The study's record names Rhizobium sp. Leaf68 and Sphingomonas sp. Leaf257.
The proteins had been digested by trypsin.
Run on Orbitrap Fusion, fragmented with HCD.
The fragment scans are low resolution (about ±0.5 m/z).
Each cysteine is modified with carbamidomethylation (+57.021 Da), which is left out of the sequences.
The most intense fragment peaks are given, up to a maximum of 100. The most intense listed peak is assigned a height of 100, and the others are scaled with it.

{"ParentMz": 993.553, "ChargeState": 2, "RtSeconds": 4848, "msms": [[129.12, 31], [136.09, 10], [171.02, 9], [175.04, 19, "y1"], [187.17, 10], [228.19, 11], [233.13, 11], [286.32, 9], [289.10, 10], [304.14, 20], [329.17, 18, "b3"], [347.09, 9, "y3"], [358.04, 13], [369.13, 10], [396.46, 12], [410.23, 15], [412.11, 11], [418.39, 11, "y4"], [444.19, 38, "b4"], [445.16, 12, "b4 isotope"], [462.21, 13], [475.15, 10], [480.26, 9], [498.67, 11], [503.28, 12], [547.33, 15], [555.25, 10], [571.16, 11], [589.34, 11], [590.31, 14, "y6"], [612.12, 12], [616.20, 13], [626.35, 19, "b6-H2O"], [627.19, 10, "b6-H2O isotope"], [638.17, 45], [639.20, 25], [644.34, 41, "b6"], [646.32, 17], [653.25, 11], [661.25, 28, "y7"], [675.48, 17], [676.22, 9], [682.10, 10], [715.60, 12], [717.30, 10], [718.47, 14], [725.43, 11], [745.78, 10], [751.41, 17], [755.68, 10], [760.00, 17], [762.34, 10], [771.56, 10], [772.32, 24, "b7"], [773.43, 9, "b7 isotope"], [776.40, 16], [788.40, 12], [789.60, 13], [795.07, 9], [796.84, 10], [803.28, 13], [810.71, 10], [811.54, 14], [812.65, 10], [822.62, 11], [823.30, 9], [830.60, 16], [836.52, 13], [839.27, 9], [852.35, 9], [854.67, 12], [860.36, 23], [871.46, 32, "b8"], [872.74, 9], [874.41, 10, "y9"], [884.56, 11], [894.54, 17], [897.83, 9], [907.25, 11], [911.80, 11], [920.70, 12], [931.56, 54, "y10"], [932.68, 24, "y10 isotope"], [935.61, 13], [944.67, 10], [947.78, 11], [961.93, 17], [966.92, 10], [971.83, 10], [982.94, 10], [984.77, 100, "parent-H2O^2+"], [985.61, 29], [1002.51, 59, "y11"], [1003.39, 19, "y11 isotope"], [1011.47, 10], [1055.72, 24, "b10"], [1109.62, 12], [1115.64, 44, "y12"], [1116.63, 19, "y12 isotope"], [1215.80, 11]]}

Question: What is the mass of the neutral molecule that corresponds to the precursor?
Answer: Neutral mass = 2 × (m/z − 1.00728) = 1985.091 Da.

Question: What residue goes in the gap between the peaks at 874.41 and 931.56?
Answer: The spacing of 57.15 matches glycine (G), whose residue mass is 57.02.

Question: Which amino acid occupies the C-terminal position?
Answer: R = arginine.

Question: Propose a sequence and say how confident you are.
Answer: KLSDTVQVIAGNVATAAATR 0.99

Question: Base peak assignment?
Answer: m/z: 984.77 | Ion: parent-H2O^2+ | Description: the whole peptide after loss of water